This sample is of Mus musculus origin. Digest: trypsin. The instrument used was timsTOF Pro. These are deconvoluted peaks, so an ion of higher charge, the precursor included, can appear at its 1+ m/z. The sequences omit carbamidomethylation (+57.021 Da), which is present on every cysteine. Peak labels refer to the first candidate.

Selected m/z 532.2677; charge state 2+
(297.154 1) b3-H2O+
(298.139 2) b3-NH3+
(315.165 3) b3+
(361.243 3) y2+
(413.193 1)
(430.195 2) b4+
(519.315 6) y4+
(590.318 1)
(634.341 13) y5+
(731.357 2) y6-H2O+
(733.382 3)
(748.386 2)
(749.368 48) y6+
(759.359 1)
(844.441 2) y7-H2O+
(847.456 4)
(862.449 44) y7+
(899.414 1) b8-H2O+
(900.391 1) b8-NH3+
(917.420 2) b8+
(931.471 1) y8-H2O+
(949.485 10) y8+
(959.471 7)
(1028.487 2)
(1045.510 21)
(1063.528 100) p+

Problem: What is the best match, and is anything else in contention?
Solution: NSLDDSAK[hydroxyisobutyryl]K, 0.90

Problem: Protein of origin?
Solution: Signal peptidase complex subunit 2 (Spcs2, Q9CYN2), residues 58 to 66.

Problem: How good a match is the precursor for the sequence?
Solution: Theoretical m/z 532.2669; mass error +1.4 ppm.

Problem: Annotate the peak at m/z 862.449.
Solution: m/z 862.449, ion y7+, the last 7 residues (LDDSAKK), charge 1+.